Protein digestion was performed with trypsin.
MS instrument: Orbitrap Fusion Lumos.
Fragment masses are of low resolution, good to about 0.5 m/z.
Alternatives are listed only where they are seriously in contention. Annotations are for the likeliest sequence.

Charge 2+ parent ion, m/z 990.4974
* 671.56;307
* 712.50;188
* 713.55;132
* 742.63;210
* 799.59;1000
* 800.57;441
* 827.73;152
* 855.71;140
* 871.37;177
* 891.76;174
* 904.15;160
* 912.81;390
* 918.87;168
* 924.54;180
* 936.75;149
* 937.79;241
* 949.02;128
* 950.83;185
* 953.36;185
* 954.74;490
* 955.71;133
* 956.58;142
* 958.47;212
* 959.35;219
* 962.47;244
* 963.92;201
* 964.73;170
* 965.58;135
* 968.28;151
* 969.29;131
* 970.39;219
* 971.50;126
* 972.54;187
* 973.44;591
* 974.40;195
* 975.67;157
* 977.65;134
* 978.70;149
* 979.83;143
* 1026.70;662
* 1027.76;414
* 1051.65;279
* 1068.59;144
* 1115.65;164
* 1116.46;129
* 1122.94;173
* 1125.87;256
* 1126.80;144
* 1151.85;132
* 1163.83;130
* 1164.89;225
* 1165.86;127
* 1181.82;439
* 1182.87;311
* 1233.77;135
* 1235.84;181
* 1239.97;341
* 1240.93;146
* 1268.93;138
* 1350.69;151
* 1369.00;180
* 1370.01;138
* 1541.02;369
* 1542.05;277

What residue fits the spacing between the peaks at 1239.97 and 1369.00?
The gap amounts to 129.03; the matching residue is glutamate (E) at residue mass 129.04.

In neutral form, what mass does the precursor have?
In daltons, 1978.980, from (m/z − 1.00728) × 2.

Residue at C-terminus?
The residue is arginine (R).

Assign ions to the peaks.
{"712.50": "y6", "799.59": "y7 +S", "1026.70": "y9 +NI", "1125.87": "y10 +V", "1239.97": "y11 +N", "1369.00": "y12 +E", "742.63": "y13++ +D", "1541.02": "y14 +G", "855.71": "b9", "954.74": "b10 +V", "1068.59": "b11 +N", "1181.82": "b12 +I", "1268.93": "b13 +S", "936.75": "b10-H2O", "1051.65": "b11-NH3", "1163.83": "b12-H2O", "1164.89": "b12-NH3", "827.73": "y15++ or a9", "912.81": "y8 or y17++", "800.57": "y7 isotope", "955.71": "b10 isotope", "1027.76": "y9 isotope", "1126.80": "y10 isotope", "1165.86": "b12-NH3 isotope", "1182.87": "b12 isotope", "1240.93": "y11 isotope", "1370.01": "y12 isotope", "1542.05": "y14 isotope"}

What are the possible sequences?
VGGLLGDENVNISFM[+15.9949]SVGR (confident)